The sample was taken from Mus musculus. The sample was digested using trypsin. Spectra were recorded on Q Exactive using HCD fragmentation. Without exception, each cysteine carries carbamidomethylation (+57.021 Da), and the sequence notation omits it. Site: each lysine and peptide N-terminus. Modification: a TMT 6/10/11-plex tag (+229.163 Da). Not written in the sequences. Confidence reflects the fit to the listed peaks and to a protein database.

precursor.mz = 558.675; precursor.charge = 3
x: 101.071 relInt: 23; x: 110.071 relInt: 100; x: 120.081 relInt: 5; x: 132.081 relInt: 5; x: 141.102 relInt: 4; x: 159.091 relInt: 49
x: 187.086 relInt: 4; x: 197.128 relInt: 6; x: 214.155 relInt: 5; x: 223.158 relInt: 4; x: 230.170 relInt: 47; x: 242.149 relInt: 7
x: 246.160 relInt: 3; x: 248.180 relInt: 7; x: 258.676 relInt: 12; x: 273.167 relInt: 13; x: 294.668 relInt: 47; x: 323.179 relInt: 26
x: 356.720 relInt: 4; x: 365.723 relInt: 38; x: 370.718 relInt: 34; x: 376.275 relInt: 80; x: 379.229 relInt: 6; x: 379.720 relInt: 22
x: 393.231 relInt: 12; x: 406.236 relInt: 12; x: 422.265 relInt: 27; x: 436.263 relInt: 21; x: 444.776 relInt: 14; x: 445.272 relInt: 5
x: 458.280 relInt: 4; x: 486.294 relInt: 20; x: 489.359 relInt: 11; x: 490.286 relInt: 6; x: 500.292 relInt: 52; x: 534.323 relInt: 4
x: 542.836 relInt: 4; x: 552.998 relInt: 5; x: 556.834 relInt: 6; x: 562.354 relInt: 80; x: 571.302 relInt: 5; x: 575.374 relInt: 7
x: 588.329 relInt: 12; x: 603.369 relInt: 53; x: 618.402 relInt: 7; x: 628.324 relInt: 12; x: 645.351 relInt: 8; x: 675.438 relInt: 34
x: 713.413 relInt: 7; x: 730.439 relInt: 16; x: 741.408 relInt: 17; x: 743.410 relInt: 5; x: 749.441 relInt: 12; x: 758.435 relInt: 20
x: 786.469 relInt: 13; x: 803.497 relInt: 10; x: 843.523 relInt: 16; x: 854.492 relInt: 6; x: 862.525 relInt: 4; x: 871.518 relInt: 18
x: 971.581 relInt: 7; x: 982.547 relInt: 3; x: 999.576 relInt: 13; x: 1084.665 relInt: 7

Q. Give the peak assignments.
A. 376.275 -> y1 | 562.354 -> y2 | 675.438 -> y3 | 803.497 -> y4 | 588.329 -> b3 | 294.668 -> b3++ | 645.351 -> b4 | 323.179 -> b4++ | 758.435 -> b5 | 379.720 -> b5++ | 871.518 -> b6 | 436.263 -> b6++ | 999.576 -> b7 | 500.292 -> b7++ | 556.834 -> b8++ | 273.167 -> y2-NH3++ | 786.469 -> y4-NH3 | 571.302 -> b3-NH3 | 628.324 -> b4-NH3 | 741.408 -> b5-NH3 | 370.718 -> b5-H2O++ | 854.492 -> b6-NH3 | 982.547 -> b7-NH3 | 730.439 -> a5 | 843.523 -> a6 | 971.581 -> a7 | 552.998 -> p-NH3+++ | 214.155 -> int. LQ-CO | 242.149 -> int. LQ | 101.071 -> immonium Q | 159.091 -> immonium W | 230.170 -> intact tag

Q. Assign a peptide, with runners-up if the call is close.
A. RSDGLLQLWK, probability 99%
Apparently also in the isolation window: YPLHAIMEIK, 3+, precursor 558.33. Ions: 489.359 -> y2 | 490.286 -> b2 | 603.369 -> b3 | 618.402 -> y3 | 749.441 -> y4 | 862.525 -> y5